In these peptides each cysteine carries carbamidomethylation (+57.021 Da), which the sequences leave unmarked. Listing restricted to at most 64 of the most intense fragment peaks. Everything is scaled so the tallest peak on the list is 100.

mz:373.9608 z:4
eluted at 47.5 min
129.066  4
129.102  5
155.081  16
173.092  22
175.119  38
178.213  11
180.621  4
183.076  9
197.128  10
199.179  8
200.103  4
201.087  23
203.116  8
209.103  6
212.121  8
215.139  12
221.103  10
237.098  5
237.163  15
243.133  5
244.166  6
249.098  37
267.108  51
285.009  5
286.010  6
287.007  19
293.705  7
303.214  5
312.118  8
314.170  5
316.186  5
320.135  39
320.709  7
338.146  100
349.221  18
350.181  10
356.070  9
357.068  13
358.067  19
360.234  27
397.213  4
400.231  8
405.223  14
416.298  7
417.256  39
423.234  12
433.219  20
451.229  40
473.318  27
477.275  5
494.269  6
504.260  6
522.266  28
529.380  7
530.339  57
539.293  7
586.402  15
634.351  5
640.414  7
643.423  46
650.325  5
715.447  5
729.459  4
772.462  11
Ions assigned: 173.092 -> AE-CO internal; 175.119 -> y1; 183.076 -> AE-H2O internal; 200.103 -> AQ internal; 201.087 -> AE internal; 209.103 -> HA internal; 215.139 -> EL-CO internal; 243.133 -> EL internal; 249.098 -> b2-H2O; 267.108 -> b2; 314.170 -> AEL internal; 320.135 -> b3-H2O; 338.146 -> b3; 400.231 -> y2-NH3; 417.256 -> y2; 423.234 -> a4; 433.219 -> b4-H2O; 451.229 -> b4; 477.275 -> y7-H2O^2+; 494.269 -> a5; 504.260 -> b5-H2O; 522.266 -> b5; 530.339 -> y3; 643.423 -> y4; 650.325 -> b6; 772.462 -> y5
Possible sequences:
* EHALAQAELLK[+114.0429]R 99%
Modifications: a diglycine remnant of ubiquitin on K11 | Chemical formula: C64H109N21O20 | Monoisotopic mass: 1491.8158 Da | Precursor error: -1.1 ppm | Intensity explained: 63% | Protein: Secretory carrier-associated membrane protein 1 (SCAMP1, O15126) | Protein positions: 79-90 | Precursor neutral mass: 1491.814 Da | Order not fixed by the main ion series: E1-H2

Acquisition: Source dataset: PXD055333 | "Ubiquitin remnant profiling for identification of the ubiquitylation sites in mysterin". In terms of species, the sample is from Homo sapiens. Experimental condition: strain: HEK293T; material: cells; genotype: mysterin RZ finger mutant (H4509A) overexpression; extract: K-ε-GG ubiquitin remnant peptide enrichment. The sample was digested using trypsin. The peptide ions were fragmented by HCD; the mass spectrometer was Orbitrap Fusion Lumos.